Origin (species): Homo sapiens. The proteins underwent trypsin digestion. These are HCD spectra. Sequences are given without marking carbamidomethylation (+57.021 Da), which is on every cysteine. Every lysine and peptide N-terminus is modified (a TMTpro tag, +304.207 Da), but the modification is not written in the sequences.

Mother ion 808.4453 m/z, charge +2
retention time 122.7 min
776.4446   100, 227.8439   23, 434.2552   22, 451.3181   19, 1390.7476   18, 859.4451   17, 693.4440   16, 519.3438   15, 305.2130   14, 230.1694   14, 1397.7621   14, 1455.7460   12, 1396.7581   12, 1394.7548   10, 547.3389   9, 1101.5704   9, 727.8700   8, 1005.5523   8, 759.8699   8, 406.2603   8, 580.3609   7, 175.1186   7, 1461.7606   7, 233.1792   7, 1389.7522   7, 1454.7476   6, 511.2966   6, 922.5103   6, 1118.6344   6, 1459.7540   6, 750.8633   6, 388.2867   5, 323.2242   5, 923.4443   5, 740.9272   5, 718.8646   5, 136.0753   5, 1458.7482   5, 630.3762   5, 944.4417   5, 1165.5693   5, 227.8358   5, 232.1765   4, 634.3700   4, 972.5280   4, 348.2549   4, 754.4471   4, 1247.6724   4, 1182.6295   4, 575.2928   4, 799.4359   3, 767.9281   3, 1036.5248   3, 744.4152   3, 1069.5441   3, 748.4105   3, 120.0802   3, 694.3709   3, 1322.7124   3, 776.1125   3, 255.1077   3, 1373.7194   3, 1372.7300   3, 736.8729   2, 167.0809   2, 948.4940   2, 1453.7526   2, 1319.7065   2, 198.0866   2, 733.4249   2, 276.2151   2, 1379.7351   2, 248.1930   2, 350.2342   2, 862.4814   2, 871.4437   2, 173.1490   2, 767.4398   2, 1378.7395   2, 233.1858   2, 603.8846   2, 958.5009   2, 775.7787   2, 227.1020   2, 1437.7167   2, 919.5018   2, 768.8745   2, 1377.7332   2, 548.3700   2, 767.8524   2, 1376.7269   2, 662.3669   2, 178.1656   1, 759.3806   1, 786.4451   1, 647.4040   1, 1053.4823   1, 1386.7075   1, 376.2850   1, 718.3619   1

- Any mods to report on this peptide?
  The answer is yes: oxidation on M3.

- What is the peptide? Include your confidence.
  EIM(+15.99)NDLEK
Estimated confidence: 0.98

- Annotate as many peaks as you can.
  tag ion (305.2130) | a1 (406.2603) | b1 (434.2552) | y1 (451.3181) | a2 (519.3438) | b2 (547.3389) | y2 (580.3609) | b3-CH4SO (630.3762) | y3 (693.4440) | b3 (694.3709) | b4-CH4SO (744.4152) | precursor-CH4SO 2+ (776.4446) | precursor-H2O 2+ (799.4359) | b5-CH4SO (859.4451) | y5 (922.5103) | b5 (923.4443) | b6-CH4SO (972.5280) | y6-CH4SO (1005.5523) | b6 (1036.5248) | y6 (1069.5441) | b7-CH4SO (1101.5704) | y7-CH4SO (1118.6344) | b7 (1165.5693) | y7 (1182.6295)

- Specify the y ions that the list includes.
  y1, y2, y3, y5, y6 and y7.

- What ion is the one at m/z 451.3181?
  The peak at m/z 451.3181 is assigned to y1, which represents the last residue (K), charge 1+.

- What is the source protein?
  DNA mismatch repair protein Msh2 (MSH2, P43246), residues 483 to 490.

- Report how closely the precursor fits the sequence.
  Theoretical m/z 808.4465; mass error -1.5 ppm.